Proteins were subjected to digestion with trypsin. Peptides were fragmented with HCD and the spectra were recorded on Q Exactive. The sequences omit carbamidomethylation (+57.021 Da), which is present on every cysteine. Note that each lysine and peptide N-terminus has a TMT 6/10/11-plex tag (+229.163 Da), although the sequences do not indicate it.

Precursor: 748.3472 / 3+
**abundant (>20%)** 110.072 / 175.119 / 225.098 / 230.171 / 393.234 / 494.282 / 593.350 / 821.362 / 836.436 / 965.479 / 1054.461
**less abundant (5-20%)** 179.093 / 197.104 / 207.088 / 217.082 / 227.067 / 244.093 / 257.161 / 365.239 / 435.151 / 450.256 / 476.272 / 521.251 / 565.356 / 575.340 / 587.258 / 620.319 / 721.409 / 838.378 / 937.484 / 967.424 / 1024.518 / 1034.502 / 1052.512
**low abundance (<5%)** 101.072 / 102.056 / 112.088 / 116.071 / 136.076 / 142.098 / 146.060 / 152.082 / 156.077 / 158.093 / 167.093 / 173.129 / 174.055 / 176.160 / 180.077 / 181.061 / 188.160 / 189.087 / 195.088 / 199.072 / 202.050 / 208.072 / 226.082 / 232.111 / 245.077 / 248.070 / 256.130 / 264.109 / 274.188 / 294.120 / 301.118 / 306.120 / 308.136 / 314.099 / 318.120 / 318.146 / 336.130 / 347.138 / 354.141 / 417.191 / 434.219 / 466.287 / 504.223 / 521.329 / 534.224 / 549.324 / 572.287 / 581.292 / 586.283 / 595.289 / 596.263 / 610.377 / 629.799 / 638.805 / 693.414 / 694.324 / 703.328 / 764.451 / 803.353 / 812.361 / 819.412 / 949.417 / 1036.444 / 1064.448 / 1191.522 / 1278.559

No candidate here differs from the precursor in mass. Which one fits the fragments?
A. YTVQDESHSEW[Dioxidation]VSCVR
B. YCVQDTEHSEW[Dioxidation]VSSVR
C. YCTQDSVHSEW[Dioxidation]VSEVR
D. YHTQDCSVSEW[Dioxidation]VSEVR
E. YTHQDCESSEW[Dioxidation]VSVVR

Chosen: A (YTVQDESHSEW[Dioxidation]VSCVR).

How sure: probable, 90%
Assignments: Imm-H 110.072, b5 836.436, y8 1054.461, b2 494.282, b3 593.350, tag ion 230.171, y6-NH3 821.362, y1 175.119, int SH 225.098, b1 393.234, b6 965.479, y4 521.251, b4 721.409, b7 1052.512, y7 967.424, y5 620.319, b7-H2O 1034.502, int SH-CO 197.104, a3 565.356, a1 365.239, a7 1024.518, int SEW[Dioxidation] 435.151, b3-H2O 575.340, y9-H2O++ 587.258, y2-NH3 257.161, b2-H2O 476.272, a6 937.484, int QD 244.093, int SH-H2O 207.088, int ES 217.082, int DE-H2O 227.067, y1-NH3 158.093, a2 466.287, Imm-E 102.056, y8-H2O 1036.444, y9++ 596.263, b9-H2O++ 629.799, y3 434.219, b11++ 812.361, b9++ 638.805, y9 1191.522, y3-NH3 417.191, int ESH-H2O 336.130, Imm-Y 136.076, y4-NH3 504.223, Imm-Q 101.072, int DE 245.077, y2 274.188, int ES-H2O 199.072, int ESH 354.141, y7-H2O 949.417, b8++ 595.289, int SC 248.070, b10-H2O++ 694.324, a4 693.414, b8-H2O++ 586.283, b5-NH3 819.412, int W[Dioxidation]V 318.146, y10 1278.559, b10++ 703.328, b11-H2O++ 803.353, int VSC 347.138, int ES-CO 189.087, Imm-R-NH3 112.088, int SEW[Dioxidation]V 534.224